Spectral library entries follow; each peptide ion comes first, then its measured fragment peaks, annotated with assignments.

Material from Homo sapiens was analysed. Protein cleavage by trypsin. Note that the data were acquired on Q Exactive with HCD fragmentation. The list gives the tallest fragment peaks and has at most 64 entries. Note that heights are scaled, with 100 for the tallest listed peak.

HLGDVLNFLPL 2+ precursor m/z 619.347
102.054; 2%
109.063; 1%
110.071; 1% H immonium
120.080; 21% F immonium
133.695; 1%
136.075; 2%
159.091; 2%
183.148; 2%
186.122; 3%
201.100; 2%
229.118; 2%
229.153; 100% y2
244.161; 1%
423.193; 2% b4
493.489; 1%
504.040; 1%
522.263; 6% b5
567.308; 2%
610.779; 2%
635.344; 5% b6
646.375; 1%
749.385; 20% b7
786.564; 2%
811.388; 2%
828.915; 2%
879.423; 2% b8-NH3
896.453; 25% b8
951.514; 2%
981.531; 9%
982.554; 3%
991.503; 2%
1009.538; 36% b9
1011.532; 5%
Certainty: near certain

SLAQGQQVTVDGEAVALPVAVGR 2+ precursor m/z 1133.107
125.772; 6%
125.783; 8%
129.102; 5%
138.053; 7%
147.112; 7%
168.065; 5%
204.084; 13%
232.138; 21% y2
276.154; 5%
277.154; 5%
331.206; 7% y3
363.184; 10%
366.135; 6%
373.148; 5%
391.159; 6%
400.216; 6% b4
402.243; 13% y4
416.222; 13%
462.194; 6%
530.267; 5%
567.286; 8% b6-H2O
585.295; 6% b6
598.361; 100% y6
675.274; 5%
695.342; 5% b7-H2O
711.444; 21% y7
713.350; 9% b7
738.349; 8%
782.478; 30% y8
794.413; 7% b8-H2O
795.409; 9%
812.418; 17% b8
851.429; 5%
881.550; 9% y9
952.593; 12% y10
984.448; 5%
993.949; 8%
994.497; 5%
1012.524; 5% b10
1037.492; 11%
1114.493; 6%
1122.508; 5%
1123.003; 66%
1138.648; 20% y12
1174.540; 13%
1175.552; 13%
1176.541; 10%
1253.674; 31% y13
1321.615; 7%
1322.613; 9%
1352.741; 12% y14
1422.666; 6%
1423.668; 11%
1453.787; 33% y15
1526.663; 5%
1552.869; 12% y16
1554.799; 5%
1570.729; 7%
1571.742; 9%
1667.843; 5% b17
1671.779; 8%
1672.780; 10%
1674.727; 9%
1680.911; 6% y17
Certainty: near certain

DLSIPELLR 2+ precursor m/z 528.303
102.054; 2% E immonium
120.080; 16%
129.101; 9%
130.085; 3%
136.074; 2%
147.111; 5%
159.090; 1%
173.127; 2%
175.117; 3% y1
183.110; 3%
183.147; 1% internal IP-CO
199.178; 1% internal LL-CO
200.138; 5%
201.121; 45% a2
201.137; 1%
211.142; 1% internal IP
219.147; 8%
227.173; 2% internal LL
228.132; 3%
229.116; 18% b2
234.020; 5%
235.105; 1%
239.173; 1%
245.074; 1%
245.183; 4%
247.141; 1%
284.164; 1%
284.194; 17%
288.201; 1% y2
298.137; 35% b3-H2O
314.191; 12% y5++
316.098; 15%
316.147; 19% b3
383.224; 5%
392.139; 1%
397.275; 3%
401.234; 1%
401.284; 4% y3
411.220; 8% b4-H2O
530.331; 10%
543.358; 1%
610.346; 1% y5-NH3
627.376; 100% y5
642.422; 2%
669.303; 1%
712.424; 3%
740.464; 9% y6
741.458; 1%
827.490; 41% y7
Certainty: near certain

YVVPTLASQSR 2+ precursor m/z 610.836
110.072; 2%
120.081; 4%
129.102; 26%
136.075; 15% Y immonium
147.113; 5%
156.076; 2%
159.092; 5%
171.113; 5% internal PT-CO
175.119; 4% y1
178.053; 13%
181.097; 2% internal PT-H2O
185.165; 31%
187.143; 2% internal TL-CO
197.128; 2% internal VP
199.107; 6% internal PT
201.122; 2%
210.025; 6%
213.159; 11%
214.118; 3%
215.139; 4% internal TL
223.155; 5%
230.149; 7%
235.144; 48% a2
239.094; 2%
251.149; 8%
263.138; 91% b2
294.180; 2%
317.187; 2%
355.070; 17%
362.208; 10% b3
390.209; 2% y3
421.228; 4% y8-H2O++
430.234; 44% y8++
444.258; 6%
444.750; 2%
444.913; 2%
445.120; 17%
445.251; 4%
477.240; 6% y4
479.769; 17% y9++
504.745; 2%
548.279; 14% y5
579.721; 6%
588.724; 18%
593.224; 2%
601.728; 7%
612.812; 10%
637.828; 4%
661.359; 11% y6
701.866; 4%
733.409; 6%
752.395; 2%
762.407; 11% y7
799.927; 2%
808.937; 12%
841.443; 2% y8-H2O
859.461; 100% y8
862.448; 4%
921.462; 4%
949.476; 4%
958.533; 15% y9
959.522; 7% b9
968.474; 4%
1036.484; 2%
Certainty: near certain